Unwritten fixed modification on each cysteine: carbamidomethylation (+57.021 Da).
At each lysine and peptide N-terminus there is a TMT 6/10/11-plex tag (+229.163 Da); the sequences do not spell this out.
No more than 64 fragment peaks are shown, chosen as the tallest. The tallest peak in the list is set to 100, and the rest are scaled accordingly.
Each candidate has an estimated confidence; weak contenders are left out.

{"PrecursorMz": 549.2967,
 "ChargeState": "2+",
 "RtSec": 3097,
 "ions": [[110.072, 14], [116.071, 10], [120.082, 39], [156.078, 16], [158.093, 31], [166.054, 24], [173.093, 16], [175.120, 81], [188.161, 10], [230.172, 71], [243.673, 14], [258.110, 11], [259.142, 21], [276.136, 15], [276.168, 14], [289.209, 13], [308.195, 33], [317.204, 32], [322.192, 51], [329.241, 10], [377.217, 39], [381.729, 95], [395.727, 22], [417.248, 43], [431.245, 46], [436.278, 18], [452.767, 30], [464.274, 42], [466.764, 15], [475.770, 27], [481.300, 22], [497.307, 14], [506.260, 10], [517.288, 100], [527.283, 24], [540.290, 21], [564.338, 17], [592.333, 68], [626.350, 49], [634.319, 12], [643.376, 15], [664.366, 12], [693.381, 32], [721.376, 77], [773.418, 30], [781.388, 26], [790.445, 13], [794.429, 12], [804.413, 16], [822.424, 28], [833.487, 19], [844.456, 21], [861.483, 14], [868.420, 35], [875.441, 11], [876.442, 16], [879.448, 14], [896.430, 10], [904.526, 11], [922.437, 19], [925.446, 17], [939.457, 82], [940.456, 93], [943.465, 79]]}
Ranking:
* SFQETTR, probability 0.99
Chemical formula: C44[13C]4H77N12[15N]O16
Theoretical neutral mass: 1096.5716 Da
Precursor mass error: +6.6 ppm
Share of listed intensity explained: 37%
Backbone bonds with an ion: 6 of 6
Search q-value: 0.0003
Protein's organism: Desulfitobacterium hafniense
Measured neutral mass: 1096.579 Da
Specificity: one end was not made by the enzyme
Residues the ladder does not order: none
Fragment matches:
y1	175.120
y2	276.168
y3	377.217
y4	506.260
y5	634.319
y6	781.388
b1	317.204
b2	464.274
b3	592.333
b4	721.376
b5	822.424
y1-NH3	158.093
y2-NH3	259.142
b5-H2O	804.413
a1	289.209
a2	436.278
a3	564.338
a4	693.381
a5	794.429
precursor-H2O++	540.290
F immonium	120.082
whole tag	230.172

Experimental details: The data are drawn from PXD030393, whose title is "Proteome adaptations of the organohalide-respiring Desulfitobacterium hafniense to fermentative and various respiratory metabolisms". Sample from Desulfitobacterium hafniense DCB-2. Sample details: strain: DCB-2; material: cells; extract: OFF-Gel peptide fraction; fraction: 07. The proteins were cleaved with trypsin. Precursors were fragmented using HCD; instrument: Orbitrap Fusion Lumos.